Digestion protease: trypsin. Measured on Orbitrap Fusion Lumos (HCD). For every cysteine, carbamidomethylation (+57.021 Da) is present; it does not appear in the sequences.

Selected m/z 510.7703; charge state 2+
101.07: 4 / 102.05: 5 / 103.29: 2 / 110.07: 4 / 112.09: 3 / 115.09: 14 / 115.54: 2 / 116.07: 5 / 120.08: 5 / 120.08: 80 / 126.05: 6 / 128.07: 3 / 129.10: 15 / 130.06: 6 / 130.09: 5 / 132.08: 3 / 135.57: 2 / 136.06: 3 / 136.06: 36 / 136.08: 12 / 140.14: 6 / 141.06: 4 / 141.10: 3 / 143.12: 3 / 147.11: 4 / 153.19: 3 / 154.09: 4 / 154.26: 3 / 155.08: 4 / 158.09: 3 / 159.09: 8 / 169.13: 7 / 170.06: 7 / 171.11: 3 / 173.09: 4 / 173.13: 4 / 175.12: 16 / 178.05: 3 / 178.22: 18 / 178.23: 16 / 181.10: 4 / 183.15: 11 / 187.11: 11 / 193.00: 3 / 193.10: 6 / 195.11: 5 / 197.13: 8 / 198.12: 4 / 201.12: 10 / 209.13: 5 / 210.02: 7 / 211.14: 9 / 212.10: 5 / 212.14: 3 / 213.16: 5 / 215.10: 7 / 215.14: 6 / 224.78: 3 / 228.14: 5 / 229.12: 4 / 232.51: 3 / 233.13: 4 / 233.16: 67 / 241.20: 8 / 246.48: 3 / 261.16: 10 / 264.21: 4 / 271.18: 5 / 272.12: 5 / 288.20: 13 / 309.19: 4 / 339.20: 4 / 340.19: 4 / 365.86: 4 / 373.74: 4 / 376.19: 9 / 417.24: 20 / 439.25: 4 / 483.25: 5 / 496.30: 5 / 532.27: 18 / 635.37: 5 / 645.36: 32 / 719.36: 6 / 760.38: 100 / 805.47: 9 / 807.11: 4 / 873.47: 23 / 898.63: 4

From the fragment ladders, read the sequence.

The precursor is at m/z 510.7703, its charge is 2+, and its neutral mass is 1019.526 Da.

y series, read from the C-terminus, beginning at water plus a proton (19.018):
y1 175.12: +156.10 = R
y2 288.20: +113.08 = L/I
y3 417.24: +129.04 = E
y4 532.27: +115.03 = D
y5 645.36: +113.09 = L/I
y6 760.38: +115.02 = D
y7 873.47: +113.09 = L/I
MH+ minus the last y ion: 147.06 = F

Stepping through the b ions from the N-terminus, beginning from a proton (1.007):
b2 261.16: +260.15 = a gap that could be F + L/I
b3 376.19: +115.03 = D

Matched peptide: FLDIDELR. Calculated mass: 1019.529 Da. These steps cannot tell L from I.

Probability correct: 99%
Annotation: 102.05 [imm(E)] | 112.09 [imm(R-NH3)] | 120.08 [imm(F)] | 158.09 [y1-NH3] | 175.12 [y1] | 201.12 [internal LD-CO] | 229.12 [internal LD] | 233.16 [a2] | 261.16 [b2] | 271.18 [y2-NH3] | 288.20 [y2] | 376.19 [b3] | 417.24 [y3] | 532.27 [y4] | 645.36 [y5] | 760.38 [y6] | 873.47 [y7]